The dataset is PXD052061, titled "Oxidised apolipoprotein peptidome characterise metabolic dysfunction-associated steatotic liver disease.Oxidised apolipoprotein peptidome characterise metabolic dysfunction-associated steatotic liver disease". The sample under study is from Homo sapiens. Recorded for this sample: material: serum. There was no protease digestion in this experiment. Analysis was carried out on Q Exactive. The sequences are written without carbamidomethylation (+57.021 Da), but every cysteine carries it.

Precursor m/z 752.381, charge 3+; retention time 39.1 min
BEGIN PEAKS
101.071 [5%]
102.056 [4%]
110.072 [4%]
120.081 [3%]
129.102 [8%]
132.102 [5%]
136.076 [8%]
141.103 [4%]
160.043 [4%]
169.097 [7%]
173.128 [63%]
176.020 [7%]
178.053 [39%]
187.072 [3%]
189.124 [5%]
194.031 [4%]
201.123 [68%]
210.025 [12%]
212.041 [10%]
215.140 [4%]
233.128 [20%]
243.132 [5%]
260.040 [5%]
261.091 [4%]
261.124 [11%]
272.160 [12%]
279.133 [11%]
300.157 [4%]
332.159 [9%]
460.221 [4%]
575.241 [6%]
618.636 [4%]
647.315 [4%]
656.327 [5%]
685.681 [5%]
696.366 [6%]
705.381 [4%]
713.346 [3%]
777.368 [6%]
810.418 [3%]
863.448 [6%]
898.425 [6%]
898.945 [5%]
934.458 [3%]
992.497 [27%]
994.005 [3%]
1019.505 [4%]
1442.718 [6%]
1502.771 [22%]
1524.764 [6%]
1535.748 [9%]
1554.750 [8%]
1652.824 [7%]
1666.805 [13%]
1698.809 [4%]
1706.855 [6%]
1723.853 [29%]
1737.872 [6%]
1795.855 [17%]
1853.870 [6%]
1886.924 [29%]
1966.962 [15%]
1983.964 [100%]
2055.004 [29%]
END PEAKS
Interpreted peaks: y1 +L = 132.102 | y2 +G = 189.124 | y6 = 696.366 | y7 +N = 810.418 | y12(2+) = 705.381 | y13 +D = 1524.764 | y14 +Q = 1652.824 | y15 +A = 1723.853 | y16 +Y = 1886.924 | y17 +P = 1983.964 | y17(2+) = 992.497 | y18 +A = 2055.004 | b2 +SL = 201.123 | b3 +A = 272.160 | y3-H2O = 300.157 | y15-NH3 = 1706.855 | y17-NH3 = 1966.962 | y18-NH3(2+) = 1019.505 | a2 = 173.128 | AP-CO internal = 141.103 | AP internal = 169.097 | EG internal = 187.072 | LE-CO internal = 215.140 | PY-CO internal = 233.128 | LE internal = 243.132 | PY internal = 261.124 | APY internal = 332.159 | PYAQ internal = 460.221 | immonium Q = 101.071 | immonium E = 102.056 | immonium H = 110.072 | immonium Y = 136.076
Top candidate: SLAPYAQDTQEKLNHQLEGL - very strong
PTMs: none | Elemental formula: C98H155N27O34 | Monoisotopic mass: 2254.1230 Da | Explained intensity: 67% | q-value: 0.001 | Precursor neutral mass: 2254.121 Da